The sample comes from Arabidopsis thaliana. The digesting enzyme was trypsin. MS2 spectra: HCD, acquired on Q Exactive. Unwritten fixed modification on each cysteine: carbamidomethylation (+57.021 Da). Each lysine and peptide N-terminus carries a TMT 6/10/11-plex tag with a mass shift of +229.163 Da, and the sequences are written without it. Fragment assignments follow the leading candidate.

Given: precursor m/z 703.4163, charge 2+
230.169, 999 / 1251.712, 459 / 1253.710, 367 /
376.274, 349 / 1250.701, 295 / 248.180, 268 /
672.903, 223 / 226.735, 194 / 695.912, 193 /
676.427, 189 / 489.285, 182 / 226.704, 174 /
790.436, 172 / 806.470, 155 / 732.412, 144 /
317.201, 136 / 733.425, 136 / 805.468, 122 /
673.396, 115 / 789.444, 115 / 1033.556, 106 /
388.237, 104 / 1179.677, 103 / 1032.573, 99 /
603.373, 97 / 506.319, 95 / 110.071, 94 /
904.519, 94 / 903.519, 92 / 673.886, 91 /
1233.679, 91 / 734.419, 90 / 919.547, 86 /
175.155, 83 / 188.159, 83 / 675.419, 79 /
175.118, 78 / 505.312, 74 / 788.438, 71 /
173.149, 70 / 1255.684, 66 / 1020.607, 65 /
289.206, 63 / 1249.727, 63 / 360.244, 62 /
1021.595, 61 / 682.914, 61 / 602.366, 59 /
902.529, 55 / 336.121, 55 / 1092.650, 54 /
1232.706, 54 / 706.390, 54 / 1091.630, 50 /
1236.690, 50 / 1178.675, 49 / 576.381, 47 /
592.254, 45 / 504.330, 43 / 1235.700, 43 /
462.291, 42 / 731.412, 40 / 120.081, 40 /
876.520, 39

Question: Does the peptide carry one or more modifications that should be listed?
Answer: No.

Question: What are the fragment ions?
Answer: y1 (376.274), y2 (505.312), y4 (675.419), b1 (317.201), b2 (388.237), b3 (489.285), b4 (602.366), b5 (731.412), b6 (788.438), a1 (289.206), a2 (360.244), cleaved tag (230.169)

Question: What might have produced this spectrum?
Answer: SATIEGIEK (prob. 99%)

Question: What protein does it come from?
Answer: T-complex protein 1 subunit gamma (CCT3, Q84WV1), residues 426 to 434 (other genes whose proteins hold it: 1).